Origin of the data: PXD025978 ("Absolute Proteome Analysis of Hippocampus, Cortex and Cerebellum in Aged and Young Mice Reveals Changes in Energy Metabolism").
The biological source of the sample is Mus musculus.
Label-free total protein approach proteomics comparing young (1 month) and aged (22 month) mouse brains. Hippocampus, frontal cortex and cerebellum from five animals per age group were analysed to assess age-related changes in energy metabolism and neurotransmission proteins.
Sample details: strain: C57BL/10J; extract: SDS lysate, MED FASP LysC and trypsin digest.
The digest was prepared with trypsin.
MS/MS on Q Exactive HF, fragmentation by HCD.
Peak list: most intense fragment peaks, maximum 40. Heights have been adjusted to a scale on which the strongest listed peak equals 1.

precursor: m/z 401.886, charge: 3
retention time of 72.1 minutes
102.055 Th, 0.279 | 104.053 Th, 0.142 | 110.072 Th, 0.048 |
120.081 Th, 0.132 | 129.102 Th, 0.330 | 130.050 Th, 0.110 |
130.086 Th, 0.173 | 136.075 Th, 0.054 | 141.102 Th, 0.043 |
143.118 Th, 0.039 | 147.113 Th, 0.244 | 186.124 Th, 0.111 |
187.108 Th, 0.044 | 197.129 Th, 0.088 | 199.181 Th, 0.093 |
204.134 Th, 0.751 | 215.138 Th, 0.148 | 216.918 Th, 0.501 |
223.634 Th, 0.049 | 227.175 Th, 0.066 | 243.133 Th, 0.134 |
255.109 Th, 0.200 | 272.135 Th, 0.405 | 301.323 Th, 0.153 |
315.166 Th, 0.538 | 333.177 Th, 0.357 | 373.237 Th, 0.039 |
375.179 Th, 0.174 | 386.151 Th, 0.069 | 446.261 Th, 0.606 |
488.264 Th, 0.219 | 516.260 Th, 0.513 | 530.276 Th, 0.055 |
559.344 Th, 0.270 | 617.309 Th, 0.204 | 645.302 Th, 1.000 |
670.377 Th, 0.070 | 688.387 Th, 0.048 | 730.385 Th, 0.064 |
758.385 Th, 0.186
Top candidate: DRMLEILEGK
Certainty: confident, 99%
Mods: none
Formula: C51H90N14O17S
Share of listed intensity explained: 85%
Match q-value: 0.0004
Ion assignments:
ion	m/z
y1	147.113
y2	204.134
y3	333.177
y4	446.261
y4 2+	223.634
y5	559.344
y6	688.387
b2	272.135
b4	516.260
b5	645.302
b6	758.385
y1-H2O	129.102
y1-NH3	130.086
y2-H2O	186.124
y2-NH3	187.108
y3-H2O	315.166
y6-H2O	670.377
b2-NH3	255.109
b3-NH3	386.151
a3	375.179
a4	488.264
a5	617.309
internal IL-CO	199.181
internal LE-CO	215.138
internal IL	227.175
internal LE	243.133
internal RMLE	530.276
imm(E)	102.055
imm(M)	104.053